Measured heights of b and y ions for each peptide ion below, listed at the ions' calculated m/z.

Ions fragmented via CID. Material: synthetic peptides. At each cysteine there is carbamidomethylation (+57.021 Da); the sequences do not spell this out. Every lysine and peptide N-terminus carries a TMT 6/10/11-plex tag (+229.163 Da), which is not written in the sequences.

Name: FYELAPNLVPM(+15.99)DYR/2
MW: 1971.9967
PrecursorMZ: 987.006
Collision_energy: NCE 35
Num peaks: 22
338.182 390 y2
377.239 80 b1
453.209 10 y3
512.250 30 y8++
540.302 90 b2
669.345 370 b3
697.297 220 y5
782.429 460 b4
796.366 40 y6
853.466 999 b5
909.450 20 y7
950.518 10 b6
1023.493 10 y8
1064.561 50 b7
1120.546 470 y9
1177.646 180 b8
1191.583 150 y10
1276.714 569 b9
1304.667 100 y11
1433.709 40 y12
1596.773 50 y13
1635.829 140 b12

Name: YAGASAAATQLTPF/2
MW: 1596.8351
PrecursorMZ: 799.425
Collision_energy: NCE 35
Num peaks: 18
263.139 351 y2
364.187 67 y3
393.234 13 b1
464.271 13 b2
592.329 27 b4
605.329 27 y5
679.361 27 b5
706.377 54 y6
750.398 54 b6
777.414 81 y7
821.435 67 b7
848.451 27 y8
892.473 135 b8
993.520 94 b9
1121.579 67 b10
1205.616 13 y13
1234.663 135 b11
1335.711 999 b12

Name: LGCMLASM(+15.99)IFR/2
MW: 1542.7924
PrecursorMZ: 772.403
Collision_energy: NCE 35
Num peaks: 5
343.254 10 b1
740.376 999 y6
804.431 10 b5
875.468 10 b6
1201.553 10 y10